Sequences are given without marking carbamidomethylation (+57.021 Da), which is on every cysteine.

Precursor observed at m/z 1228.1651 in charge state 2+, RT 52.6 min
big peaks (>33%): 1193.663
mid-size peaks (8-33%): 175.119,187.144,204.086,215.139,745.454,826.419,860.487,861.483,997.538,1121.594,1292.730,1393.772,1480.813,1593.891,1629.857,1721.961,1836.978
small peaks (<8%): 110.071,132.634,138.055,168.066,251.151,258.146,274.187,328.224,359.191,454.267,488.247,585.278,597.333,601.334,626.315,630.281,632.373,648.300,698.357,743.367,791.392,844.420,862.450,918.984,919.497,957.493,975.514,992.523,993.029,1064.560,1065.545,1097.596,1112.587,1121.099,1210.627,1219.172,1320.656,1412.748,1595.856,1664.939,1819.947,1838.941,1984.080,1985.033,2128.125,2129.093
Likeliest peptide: TIIGSFN(+0.98)GALSTVPVHDLGSTVIR
Confidence in the match: 99%
Other possibilities: -
Elemental formula: C109H179N29O35 | Cleavages seen: 16 of 23 | Source protein: Acetyl-CoA acetyltransferase 2 (ACAT2, Q17QI3) | Protein positions: 16-39 | Measured neutral mass: 2454.316 Da
Fragment assignments: 110.071 Imm-H | 175.119 y1 | 187.144 a2 | 215.139 b2 | 258.146 int(IGS) | 328.224 b3 | 359.191 int(LGST) | 454.267 b5-H2O | 601.334 b6-H2O | 632.373 y6 | 745.454 y7 | 791.392 b8 | 844.420 b9-H2O | 860.487 y8 | 861.483 y17^2 | 918.984 y18^2 | 957.493 b10-H2O | 975.514 b10 | 992.523 y19^2 | 993.029 y19^2 13C | 997.538 y9 | 1064.560 y21^2 | 1112.587 y22-NH3^2 | 1121.099 y22^2 | 1121.594 y22^2 13C | 1193.663 y11 | 1219.172 p-H2O^2 | 1292.730 y12 | 1393.772 y13 | 1480.813 y14 | 1593.891 y15 | 1595.856 b16 | 1664.939 y16 | 1721.961 y17 | 1819.947 y18-NH3 | 1836.978 y18 | 1984.080 y19 | 2128.125 y21

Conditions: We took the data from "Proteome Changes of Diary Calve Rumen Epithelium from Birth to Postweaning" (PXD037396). The sample was obtained from Bos taurus. Sample details: strain: Holstein; material: rumen epithelium. Protease for the digest: trypsin. Note that the data were acquired on Q Exactive HF with HCD fragmentation.